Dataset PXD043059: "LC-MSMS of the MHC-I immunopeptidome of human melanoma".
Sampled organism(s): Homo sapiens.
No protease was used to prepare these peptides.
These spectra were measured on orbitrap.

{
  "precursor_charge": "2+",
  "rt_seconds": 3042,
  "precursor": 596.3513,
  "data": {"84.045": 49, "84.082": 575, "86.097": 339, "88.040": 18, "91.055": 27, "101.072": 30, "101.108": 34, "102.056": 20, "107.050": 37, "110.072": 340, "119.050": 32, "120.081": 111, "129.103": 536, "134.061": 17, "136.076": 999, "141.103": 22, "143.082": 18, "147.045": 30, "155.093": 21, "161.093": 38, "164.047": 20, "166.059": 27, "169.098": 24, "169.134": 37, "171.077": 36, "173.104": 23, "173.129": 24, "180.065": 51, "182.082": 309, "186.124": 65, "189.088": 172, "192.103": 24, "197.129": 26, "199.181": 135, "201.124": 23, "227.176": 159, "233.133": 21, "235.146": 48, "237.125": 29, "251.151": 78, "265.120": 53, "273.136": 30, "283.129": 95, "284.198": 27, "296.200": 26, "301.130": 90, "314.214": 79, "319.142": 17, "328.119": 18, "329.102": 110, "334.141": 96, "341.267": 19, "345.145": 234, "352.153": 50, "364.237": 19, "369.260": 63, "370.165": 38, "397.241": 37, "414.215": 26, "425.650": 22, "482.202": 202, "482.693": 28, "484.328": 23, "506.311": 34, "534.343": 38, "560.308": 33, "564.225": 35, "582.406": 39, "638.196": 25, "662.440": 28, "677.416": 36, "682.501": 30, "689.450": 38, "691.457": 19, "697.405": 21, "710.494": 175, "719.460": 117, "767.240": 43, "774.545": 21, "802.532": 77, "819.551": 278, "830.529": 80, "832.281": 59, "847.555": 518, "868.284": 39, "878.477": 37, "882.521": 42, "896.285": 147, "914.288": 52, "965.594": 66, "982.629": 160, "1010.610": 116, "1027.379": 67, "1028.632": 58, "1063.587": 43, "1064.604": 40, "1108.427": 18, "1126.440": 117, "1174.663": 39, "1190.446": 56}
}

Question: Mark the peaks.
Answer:
- imm K-NH3, 84.082
- imm L/I, 86.097
- a1, 101.108
- imm H, 110.072
- imm Y, 136.076
- b2-NH3, 169.098
- y1, 182.082
- b2, 186.124
- internal-LI-CO, 199.181
- internal-LI, 227.176
- internal-LH, 251.151
- internal-HY-CO, 273.136
- internal-GLI, 284.198
- internal-HY, 301.130
- b3, 314.214
- y2, 345.145
- internal-ILH, 364.237
- internal-LHY, 414.215
- y3, 482.202
- b5, 484.328
- a7, 682.501
- b7, 710.494
- b8-NH3, 830.529
- b8, 847.555
- y7, 878.477
- a9, 982.629
- b9, 1010.610
- y9, 1063.587

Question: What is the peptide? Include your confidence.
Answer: KGKGLILHYY
How sure: 0.99

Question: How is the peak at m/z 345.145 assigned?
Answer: You are looking at y2 at m/z 345.145, which corresponds to the last 2 residues (YY), charge 1+.

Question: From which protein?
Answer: Guanylate cyclase soluble subunit beta-1 (GUCY1B1, Q02153), residues 127 to 136.

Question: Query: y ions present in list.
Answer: y1, y2, y3, y7 and y9.

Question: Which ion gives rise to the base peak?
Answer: The peak at m/z 136.076 is imm Y: the immonium ion of tyrosine.